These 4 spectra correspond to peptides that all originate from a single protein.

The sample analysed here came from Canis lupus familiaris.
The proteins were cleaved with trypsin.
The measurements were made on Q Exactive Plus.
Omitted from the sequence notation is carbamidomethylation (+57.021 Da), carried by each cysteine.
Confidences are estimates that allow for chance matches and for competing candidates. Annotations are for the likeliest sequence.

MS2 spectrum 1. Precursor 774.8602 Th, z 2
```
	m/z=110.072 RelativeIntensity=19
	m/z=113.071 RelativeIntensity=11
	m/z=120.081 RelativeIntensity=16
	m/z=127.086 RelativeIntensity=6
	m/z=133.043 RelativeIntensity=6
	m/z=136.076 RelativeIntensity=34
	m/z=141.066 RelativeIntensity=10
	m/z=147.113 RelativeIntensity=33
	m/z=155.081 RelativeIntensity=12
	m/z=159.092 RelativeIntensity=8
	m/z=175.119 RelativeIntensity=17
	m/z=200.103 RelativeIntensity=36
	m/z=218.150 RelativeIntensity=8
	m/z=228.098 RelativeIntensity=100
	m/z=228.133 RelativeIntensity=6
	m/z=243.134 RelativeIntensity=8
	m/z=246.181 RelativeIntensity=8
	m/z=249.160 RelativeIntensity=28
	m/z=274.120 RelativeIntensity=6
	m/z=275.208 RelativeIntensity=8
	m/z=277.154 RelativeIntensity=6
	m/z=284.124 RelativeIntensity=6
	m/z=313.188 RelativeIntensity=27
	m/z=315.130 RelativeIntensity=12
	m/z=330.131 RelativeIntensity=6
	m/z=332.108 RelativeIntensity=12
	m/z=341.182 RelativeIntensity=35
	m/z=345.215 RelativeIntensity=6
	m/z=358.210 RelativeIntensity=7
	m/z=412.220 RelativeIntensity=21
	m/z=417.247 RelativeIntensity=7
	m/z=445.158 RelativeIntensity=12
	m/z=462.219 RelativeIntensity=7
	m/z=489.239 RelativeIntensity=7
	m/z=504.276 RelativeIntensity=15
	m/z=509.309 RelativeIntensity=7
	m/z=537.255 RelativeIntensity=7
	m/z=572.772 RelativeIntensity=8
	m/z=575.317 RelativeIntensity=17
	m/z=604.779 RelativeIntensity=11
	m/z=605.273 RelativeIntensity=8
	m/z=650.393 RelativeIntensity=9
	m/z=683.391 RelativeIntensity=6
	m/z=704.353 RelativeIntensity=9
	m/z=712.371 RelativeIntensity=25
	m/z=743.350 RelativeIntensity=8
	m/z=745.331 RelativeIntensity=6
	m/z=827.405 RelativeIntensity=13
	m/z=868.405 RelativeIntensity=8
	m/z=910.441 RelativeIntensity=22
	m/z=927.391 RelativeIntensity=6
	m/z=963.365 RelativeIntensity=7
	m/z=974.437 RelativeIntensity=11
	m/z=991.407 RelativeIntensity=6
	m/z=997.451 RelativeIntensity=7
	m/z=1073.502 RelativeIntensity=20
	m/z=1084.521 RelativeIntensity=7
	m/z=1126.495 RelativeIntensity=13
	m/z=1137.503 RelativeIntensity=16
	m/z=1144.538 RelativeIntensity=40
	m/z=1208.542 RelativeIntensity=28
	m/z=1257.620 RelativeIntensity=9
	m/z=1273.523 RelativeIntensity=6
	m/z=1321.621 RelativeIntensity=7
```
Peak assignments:
147.113 y1 +K
246.181 y2 +V
417.247 y4 +GN
504.276 y5 +S
575.317 y6 +A
712.371 y7 +H
827.405 y8 +D
974.437 y9 +M(ox)
1137.503 y10 +Y
1208.542 y11 +A
604.779 y11++
1321.621 y12 +I
141.066 b1 +(+26)-N
228.098 b2 +S
341.182 b3 +I
412.220 b4 +A
910.441 y9-CH4SO
1073.502 y10-CH4SO
1144.538 y11-CH4SO
572.772 y11-CH4SO++
1257.620 y12-CH4SO
113.071 a1
200.103 a2
313.188 a3
110.072 H immonium
136.076 Y immonium
Top candidate: (+26)-NSIAYM(ox)DHASGNVK
P(correct): 0.90

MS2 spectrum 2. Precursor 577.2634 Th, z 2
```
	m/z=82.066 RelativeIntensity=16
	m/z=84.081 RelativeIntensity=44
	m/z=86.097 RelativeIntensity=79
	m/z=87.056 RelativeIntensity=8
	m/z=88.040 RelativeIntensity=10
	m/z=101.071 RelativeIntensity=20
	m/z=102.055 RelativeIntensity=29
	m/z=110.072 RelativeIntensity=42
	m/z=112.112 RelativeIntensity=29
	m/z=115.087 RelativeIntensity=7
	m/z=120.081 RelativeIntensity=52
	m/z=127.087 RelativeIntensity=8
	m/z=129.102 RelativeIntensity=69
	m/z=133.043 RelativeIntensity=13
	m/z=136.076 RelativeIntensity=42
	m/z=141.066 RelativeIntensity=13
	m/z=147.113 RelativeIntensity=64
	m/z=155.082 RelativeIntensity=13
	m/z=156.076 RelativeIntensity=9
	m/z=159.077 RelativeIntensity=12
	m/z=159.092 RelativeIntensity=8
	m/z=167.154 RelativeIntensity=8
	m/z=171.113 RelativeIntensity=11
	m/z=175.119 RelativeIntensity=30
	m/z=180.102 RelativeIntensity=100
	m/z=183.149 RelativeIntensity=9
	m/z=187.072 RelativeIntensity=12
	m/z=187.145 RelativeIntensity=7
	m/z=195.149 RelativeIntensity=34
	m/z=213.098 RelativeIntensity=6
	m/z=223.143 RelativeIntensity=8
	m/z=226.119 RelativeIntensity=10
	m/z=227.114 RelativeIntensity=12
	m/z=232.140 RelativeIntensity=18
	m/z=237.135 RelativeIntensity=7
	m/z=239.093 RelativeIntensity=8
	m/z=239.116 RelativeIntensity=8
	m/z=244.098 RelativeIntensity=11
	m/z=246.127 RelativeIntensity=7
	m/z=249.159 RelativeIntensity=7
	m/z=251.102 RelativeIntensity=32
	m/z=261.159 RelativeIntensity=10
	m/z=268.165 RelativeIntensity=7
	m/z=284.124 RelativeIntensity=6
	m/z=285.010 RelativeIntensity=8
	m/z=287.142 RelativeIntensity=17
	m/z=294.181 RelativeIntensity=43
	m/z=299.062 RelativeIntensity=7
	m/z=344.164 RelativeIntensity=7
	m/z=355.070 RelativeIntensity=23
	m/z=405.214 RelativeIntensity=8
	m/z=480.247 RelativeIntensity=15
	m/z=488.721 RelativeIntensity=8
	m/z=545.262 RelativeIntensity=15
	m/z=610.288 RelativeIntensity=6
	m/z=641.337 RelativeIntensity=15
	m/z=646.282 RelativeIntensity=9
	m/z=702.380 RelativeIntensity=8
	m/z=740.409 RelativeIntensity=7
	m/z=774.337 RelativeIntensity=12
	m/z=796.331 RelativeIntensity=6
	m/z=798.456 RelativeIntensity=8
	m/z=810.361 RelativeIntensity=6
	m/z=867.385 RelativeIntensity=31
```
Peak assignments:
147.113 y1 +K
294.181 y2 +F
480.247 y4 +GE
810.361 y7 +SNE
867.385 y8 +G
287.142 b2 +(+26)-LM(ox)
344.164 b3 +G
129.102 y1-H2O
405.214 y3-H2O
223.143 b2-CH4SO
112.112 a1
545.262 precursor-CH4SO++
84.081 K-NH3 immonium
86.097 L/I immonium
87.056 N immonium
102.055 E immonium
120.081 F immonium
Top candidate: (+26)-LM(ox)GSNEGEFK
P(correct): 0.90

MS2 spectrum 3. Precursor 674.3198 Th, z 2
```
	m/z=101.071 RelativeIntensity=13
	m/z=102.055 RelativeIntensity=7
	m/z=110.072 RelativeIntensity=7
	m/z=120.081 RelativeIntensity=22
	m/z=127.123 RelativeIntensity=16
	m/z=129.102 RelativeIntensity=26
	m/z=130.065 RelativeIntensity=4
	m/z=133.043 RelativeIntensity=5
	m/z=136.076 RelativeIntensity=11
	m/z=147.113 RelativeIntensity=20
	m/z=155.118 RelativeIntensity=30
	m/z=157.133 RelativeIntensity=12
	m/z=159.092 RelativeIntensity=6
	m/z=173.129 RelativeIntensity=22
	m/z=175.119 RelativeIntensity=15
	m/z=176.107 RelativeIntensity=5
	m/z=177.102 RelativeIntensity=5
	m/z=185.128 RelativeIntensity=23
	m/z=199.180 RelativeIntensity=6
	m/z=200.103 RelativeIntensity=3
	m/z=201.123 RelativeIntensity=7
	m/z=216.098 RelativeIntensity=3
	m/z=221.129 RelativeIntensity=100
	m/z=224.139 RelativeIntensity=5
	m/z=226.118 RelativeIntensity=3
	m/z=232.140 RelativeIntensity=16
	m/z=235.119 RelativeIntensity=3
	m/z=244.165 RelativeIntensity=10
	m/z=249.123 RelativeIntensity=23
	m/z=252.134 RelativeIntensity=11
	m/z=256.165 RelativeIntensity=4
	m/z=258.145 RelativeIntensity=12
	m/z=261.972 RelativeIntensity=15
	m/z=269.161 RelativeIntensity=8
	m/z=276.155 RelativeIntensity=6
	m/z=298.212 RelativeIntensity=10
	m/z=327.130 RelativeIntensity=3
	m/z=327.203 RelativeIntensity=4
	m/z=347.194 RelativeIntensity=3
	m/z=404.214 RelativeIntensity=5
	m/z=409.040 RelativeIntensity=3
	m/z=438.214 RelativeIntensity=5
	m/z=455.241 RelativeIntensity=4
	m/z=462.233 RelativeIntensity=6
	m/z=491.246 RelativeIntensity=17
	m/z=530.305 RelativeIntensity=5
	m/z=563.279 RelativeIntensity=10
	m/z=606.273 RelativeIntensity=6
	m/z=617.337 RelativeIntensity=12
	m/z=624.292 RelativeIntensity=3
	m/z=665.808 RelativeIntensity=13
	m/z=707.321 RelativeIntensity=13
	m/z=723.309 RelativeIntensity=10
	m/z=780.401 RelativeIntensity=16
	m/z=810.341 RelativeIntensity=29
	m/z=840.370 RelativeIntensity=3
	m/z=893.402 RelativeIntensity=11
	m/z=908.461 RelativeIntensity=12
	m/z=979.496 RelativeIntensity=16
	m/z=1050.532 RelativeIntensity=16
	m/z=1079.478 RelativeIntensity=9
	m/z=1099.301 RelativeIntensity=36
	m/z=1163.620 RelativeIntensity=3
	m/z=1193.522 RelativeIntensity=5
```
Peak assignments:
147.113 y1 +K
276.155 y2 +E
347.194 y3 +A
404.214 y4 +G
491.246 y5 +S
606.273 y6 +D
707.321 y7 +T
893.402 y8 +W
1079.478 y9 +W
1193.522 y10 +N
155.118 b1 +(+26)-K
269.161 b2 +N
455.241 b3 +W
129.102 y1-H2O
258.145 y2-H2O
252.134 b2-NH3
438.214 b3-NH3
624.292 b4-NH3
840.370 b6-NH3
127.123 a1
665.808 precursor-NH3++
216.098 SGA internal
102.055 E immonium
159.092 W immonium
Top candidate: (+26)-KNWWTDSGAEK
P(correct): 0.90

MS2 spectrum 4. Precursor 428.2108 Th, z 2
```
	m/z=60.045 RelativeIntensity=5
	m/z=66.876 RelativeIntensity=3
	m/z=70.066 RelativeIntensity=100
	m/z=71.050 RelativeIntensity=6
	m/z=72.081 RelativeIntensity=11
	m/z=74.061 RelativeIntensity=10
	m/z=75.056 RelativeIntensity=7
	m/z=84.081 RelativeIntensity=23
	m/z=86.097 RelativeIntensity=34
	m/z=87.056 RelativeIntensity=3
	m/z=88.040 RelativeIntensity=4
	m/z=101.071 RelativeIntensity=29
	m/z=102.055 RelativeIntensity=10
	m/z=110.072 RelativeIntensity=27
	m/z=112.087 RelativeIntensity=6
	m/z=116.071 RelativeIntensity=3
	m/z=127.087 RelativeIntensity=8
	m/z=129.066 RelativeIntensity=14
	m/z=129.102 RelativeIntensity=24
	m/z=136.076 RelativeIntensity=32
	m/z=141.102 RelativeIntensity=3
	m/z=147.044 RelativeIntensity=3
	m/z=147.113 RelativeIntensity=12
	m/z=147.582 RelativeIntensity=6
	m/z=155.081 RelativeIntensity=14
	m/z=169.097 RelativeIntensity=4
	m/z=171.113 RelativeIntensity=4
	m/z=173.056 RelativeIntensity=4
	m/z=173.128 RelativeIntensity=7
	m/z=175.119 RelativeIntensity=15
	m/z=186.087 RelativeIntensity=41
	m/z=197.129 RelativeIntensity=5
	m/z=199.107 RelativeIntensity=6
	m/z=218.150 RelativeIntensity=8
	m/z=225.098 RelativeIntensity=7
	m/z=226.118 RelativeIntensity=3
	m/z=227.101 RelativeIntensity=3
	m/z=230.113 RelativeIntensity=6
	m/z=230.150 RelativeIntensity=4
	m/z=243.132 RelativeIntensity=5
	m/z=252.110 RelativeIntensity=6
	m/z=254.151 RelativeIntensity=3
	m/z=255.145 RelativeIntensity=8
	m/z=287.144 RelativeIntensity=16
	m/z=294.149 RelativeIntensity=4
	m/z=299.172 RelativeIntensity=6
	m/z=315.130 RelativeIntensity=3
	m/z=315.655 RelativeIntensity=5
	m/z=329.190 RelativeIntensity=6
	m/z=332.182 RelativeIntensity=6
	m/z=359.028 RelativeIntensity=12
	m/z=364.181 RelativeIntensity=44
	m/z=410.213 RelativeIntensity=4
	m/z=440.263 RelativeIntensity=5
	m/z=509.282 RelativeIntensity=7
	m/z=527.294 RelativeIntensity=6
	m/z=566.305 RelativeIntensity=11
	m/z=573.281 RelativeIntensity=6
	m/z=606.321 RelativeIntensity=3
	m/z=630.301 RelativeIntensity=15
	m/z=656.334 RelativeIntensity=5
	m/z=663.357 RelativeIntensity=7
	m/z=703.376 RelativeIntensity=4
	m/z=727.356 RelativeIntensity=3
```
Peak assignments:
175.119 y1 +R
329.190 y3 +GP
573.281 y5 +PM(ox)
287.144 y5++
630.301 y6 +G
315.655 y6++
727.356 y7 +P
364.181 y7++
129.066 b2 +GA
226.118 b3 +P
255.145 y2-NH3
509.282 y5-CH4SO
566.305 y6-CH4SO
663.357 y7-CH4SO
332.182 y7-CH4SO++
101.071 a2
70.066 P immonium
112.087 R-NH3 immonium
Top candidate: GAPGPM(ox)GPR
P(correct): 0.85
Other possibilities: GAPGP(ox)MGPR, probability 0.10

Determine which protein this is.
Collagen type III alpha 1 chain (COL3A1, A0A8C0MYN9).

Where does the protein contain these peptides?
GAPGPMGPR (294-302), KNWWTDSGAEK (1312-1322), NSIAYMDHASGNVK (1373-1386), LMGSNEGEFK (1391-1400).

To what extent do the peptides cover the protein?
44 of 1465 residues (3%).